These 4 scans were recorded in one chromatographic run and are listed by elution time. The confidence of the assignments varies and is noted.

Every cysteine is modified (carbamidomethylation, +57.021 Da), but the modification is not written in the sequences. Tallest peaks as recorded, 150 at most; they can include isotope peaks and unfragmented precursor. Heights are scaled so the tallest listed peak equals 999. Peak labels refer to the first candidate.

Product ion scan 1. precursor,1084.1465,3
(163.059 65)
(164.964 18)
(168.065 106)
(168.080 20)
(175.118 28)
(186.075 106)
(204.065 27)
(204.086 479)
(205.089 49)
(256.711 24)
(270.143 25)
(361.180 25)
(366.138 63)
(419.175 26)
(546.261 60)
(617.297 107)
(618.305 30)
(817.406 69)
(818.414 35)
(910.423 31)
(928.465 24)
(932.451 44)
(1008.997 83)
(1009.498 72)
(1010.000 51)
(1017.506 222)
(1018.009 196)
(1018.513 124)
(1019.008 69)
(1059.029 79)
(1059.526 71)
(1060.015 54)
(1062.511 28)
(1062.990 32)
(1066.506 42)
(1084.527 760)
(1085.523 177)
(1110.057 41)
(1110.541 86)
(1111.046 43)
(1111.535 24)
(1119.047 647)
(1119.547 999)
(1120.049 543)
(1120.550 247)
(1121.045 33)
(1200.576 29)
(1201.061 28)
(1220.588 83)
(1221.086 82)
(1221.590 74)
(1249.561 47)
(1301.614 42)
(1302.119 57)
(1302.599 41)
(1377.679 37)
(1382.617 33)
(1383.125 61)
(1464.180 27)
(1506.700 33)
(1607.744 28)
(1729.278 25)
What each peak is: 175.118 y1 +R; 361.180 y3 +GE; 546.261 y5 +GQ; 617.297 y6 +A; 817.406 y8 +TV; 932.451 y9 +D; 270.143 b3-18; 1200.576 b11-17; 1301.614 b12-17; 168.065 ox HexNAc-2H2O; 186.075 ox HexNAc-H2O; 204.086 ox HexNAc; 366.138 ox HexHexNAc; 1017.506 Y0(2+); 1119.047 Y1(2+); 1220.588 Y2(2+); 1382.617 Y4(2+); 205.089 ox HexNAc iso1; 618.305 y6 iso1; 818.414 y8 iso1; 1018.009 Y0(2+) iso1; 1018.513 Y0(2+) iso2; 1019.008 Y0(2+) iso3; 1119.547 Y1(2+) iso1; 1120.049 Y1(2+) iso2; 1120.550 Y1(2+) iso3; 1221.086 Y2(2+) iso1; 1221.590 Y2(2+) iso2; 1383.125 Y4(2+) iso1
Interpretation: ISSLQTTEKN[Glycan:HexNAc2Hex5]DTVAGQGER, 90%
Monoisotopic mass: 3249.4254 Da; Error: -2.4 ppm; Protein: Integrin alpha-V (ITGAV, P06756); Protein positions: 865-883; Species: Homo sapiens; Order taken from the database: I1-N10, T12-V13, G15-Q16, G17-E18

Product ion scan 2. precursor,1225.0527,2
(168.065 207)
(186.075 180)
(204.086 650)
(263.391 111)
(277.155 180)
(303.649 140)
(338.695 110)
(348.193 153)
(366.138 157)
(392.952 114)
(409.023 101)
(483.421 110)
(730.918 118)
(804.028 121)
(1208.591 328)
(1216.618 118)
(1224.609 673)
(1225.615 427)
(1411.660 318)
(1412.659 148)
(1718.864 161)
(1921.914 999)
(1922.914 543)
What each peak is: 1208.591 y11; 277.155 b2 +IY; 348.193 b3 +A; 168.065 ox HexNAc-2H2O; 186.075 ox HexNAc-H2O; 204.086 ox HexNAc; 366.138 ox HexHexNAc; 1718.864 Y0; 1921.914 Y1; 1922.914 Y1 iso1
Interpretation: IYAYPSN[Glycan:HexNAc2Hex2]ITSETGFR, 90%
Monoisotopic mass: 2448.0955 Da; Error: -1.9 ppm; Protein: Transmembrane protein 192 (TMEM192, Q8IY95); Protein positions: 212-226; Species: Homo sapiens; Order taken from the database: I1-Y2, P5-R15

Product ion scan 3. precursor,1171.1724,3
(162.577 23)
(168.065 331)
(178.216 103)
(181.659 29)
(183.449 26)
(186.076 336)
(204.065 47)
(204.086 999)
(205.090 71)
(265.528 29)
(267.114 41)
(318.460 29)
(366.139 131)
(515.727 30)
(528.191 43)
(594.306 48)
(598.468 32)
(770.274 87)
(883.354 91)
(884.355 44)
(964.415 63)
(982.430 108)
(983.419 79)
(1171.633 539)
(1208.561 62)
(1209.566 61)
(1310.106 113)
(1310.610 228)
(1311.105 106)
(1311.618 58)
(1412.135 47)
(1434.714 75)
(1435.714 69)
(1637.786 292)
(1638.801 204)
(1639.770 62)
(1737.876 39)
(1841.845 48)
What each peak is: 594.306 y4; 1434.714 y12; 770.274 b7; 883.354 b8 +I; 982.430 b9 +V; 964.415 b9-18; 267.114 a2; 168.065 ox HexNAc-2H2O; 186.076 ox HexNAc-H2O; 204.086 ox HexNAc; 366.139 ox HexHexNAc; 528.191 ox Hex2HexNAc; 1208.561 Y0(2+); 1310.106 Y1(2+); 205.090 ox HexNAc iso1; 884.355 b8 iso1; 1310.610 Y1(2+) iso1; 1311.105 Y1(2+) iso2; 1435.714 y12 iso1
Interpretation: MYSEGSDIVPQSN[Glycan:HexNAc3Hex3]ETALHYFK, 90%
Monoisotopic mass: 3510.5019 Da; Error: -1.8 ppm; Protein: Protein sel-1 homolog 1 (SEL1L, Q9UBV2); Protein positions: 419-439; Species: Homo sapiens; Order taken from the database: M1-D7, P10-L17, H18-K21

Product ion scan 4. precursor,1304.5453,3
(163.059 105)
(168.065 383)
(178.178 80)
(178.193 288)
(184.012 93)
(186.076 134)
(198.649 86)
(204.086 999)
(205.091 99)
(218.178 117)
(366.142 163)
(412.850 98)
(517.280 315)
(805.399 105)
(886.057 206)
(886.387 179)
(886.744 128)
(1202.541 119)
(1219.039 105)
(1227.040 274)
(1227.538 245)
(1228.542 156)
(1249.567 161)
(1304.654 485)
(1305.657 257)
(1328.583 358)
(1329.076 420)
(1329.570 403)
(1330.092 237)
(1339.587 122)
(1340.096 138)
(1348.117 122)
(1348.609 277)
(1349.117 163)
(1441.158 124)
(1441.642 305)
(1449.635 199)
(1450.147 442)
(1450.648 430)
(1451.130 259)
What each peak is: no ion series assigned
Interpretation: not identified

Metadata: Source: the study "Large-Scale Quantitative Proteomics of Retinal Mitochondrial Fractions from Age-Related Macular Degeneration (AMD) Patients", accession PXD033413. The sample is from Homo sapiens. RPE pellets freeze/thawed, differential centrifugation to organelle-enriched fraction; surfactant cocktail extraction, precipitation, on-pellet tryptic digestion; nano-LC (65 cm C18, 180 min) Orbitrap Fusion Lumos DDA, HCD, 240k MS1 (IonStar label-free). Sample conditions: material: retinal pigment epithelium, organelle-enriched fraction; clinical group: early AMD (Minnesota Grading System stage 2). Digestion protease: trypsin. The instrument in this experiment was Orbitrap Fusion Lumos.